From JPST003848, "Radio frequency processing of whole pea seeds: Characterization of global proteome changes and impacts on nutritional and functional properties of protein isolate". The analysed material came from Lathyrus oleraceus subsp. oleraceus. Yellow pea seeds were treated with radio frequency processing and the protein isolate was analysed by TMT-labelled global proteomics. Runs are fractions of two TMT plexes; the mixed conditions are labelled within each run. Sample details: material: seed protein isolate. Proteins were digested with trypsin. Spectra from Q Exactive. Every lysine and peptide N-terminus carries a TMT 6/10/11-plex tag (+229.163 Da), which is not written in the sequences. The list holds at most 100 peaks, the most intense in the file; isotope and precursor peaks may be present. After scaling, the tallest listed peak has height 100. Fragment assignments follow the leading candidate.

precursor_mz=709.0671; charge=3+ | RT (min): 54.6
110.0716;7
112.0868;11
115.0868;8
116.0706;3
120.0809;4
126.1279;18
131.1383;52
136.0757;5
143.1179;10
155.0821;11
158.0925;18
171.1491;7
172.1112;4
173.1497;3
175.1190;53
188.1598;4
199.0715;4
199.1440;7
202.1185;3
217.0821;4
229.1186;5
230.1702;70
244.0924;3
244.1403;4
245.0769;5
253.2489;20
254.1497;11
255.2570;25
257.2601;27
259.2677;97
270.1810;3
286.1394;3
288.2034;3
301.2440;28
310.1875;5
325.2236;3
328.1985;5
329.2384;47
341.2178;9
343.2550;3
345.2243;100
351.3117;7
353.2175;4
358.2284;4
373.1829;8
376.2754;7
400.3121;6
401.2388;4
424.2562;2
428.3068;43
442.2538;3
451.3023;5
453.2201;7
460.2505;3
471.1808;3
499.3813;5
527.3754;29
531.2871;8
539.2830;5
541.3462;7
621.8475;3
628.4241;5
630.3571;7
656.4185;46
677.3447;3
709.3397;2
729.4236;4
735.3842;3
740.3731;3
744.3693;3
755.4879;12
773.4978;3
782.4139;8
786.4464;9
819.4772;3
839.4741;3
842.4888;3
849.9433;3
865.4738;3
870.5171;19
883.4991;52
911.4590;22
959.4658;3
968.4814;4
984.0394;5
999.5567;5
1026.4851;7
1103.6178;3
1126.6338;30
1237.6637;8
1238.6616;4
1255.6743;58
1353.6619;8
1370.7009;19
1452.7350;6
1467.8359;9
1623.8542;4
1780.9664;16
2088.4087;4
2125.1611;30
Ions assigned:
m/z 112.0868: immonium R-17
m/z 126.1279: tag reporter
m/z 131.1383: tag reporter
m/z 155.0821: internal PG
m/z 158.0925: y1-17
m/z 171.1491: internal VV-28
m/z 175.1190: y1
m/z 199.0715: internal ES-18
m/z 199.1440: internal VV
m/z 217.0821: internal ES
m/z 229.1186: internal VE
m/z 230.1702: intact tag
m/z 244.0924: internal ADG
m/z 244.1403: internal SR
m/z 245.0769: internal DE
m/z 254.1497: internal PGV
m/z 270.1810: internal VVA
m/z 286.1394: internal VAD
m/z 288.2034: y2
m/z 301.2440: a1
m/z 328.1985: y3-17
m/z 329.2384: b1
m/z 345.2243: y3
m/z 353.2175: internal PGVV
m/z 373.1829: internal ESR
m/z 400.3121: a2
m/z 424.2562: internal PGVVA
m/z 428.3068: b2
m/z 442.2538: y9(2+)
m/z 460.2505: y4
m/z 499.3813: a3
m/z 527.3754: b3
m/z 531.2871: y5
m/z 539.2830: internal PGVVAD
m/z 621.8475: b9(2+)
m/z 628.4241: a4
m/z 630.3571: y6
m/z 656.4185: b4
m/z 677.3447: y13-17(2+)
m/z 729.4236: y7
m/z 735.3842: y14(2+)
m/z 755.4879: b5
m/z 786.4464: y8
m/z 870.5171: b6
m/z 883.4991: y9
m/z 999.5567: b7
m/z 1126.6338: y11
m/z 1237.6637: y12-18
m/z 1238.6616: y12-18 iso1
m/z 1255.6743: y12
m/z 1370.7009: y13
m/z 1452.7350: y14-17
m/z 1780.9664: b15
Sequence: VVVEVDESRPGVVADGLR
Certainty: near certain, 99%
PTMs: only the fixed ones
Elemental formula: C89[13C]4H158N25[15N]O30
Calculated monoisotopic mass: 2124.1742 Da
Explained intensity: 68%
Bond coverage: 16 of 17
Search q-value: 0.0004
Protein's organism: Pisum sativum
Order not shown by the fragments: S8-R9